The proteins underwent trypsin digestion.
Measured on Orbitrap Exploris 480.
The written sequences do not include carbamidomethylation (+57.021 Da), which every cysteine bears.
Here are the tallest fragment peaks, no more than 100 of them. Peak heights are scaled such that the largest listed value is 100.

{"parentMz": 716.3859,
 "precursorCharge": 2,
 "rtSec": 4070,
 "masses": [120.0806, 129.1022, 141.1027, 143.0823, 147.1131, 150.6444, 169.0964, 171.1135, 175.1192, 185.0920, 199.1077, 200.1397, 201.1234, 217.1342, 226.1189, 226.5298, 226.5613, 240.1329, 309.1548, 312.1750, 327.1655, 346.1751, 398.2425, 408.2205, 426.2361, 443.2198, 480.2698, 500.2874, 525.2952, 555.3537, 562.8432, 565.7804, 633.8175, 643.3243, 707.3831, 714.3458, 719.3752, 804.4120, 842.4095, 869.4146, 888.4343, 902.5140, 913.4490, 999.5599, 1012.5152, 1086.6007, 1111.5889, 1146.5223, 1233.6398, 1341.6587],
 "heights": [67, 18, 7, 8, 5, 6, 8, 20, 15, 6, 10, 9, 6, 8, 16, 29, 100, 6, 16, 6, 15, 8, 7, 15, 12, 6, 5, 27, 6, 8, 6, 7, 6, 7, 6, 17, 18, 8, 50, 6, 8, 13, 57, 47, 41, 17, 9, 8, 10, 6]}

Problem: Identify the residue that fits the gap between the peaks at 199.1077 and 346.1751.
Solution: Difference 147.0674, in line with phenylalanine (F) (residue mass 147.0684).

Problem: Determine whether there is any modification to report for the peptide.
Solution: No modifications to list.

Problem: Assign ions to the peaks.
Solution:
- y1, 175.1192
- y5, 555.3537
- y8, 902.5140
- y9, 999.5599
- y9 2+, 500.2874
- y10, 1086.6007
- y11, 1233.6398
- b2, 199.1077
- b3, 346.1751
- b7, 714.3458
- a2, 171.1135
- precursor-H2O 2+, 707.3831
- F immonium, 120.0806

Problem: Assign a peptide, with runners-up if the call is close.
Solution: TPFSPPSYPLAVR
Probability: 99%

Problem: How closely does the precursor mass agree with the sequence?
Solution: Calculated m/z: 716.3852; error: +1.0 ppm.

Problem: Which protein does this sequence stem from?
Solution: DUF1793-domain-containing protein (DAEQUDRAFT_753797, A0A165U2Q4, Daedalea quercina), residues 24 to 36; it is shared, with other genes numbering 2.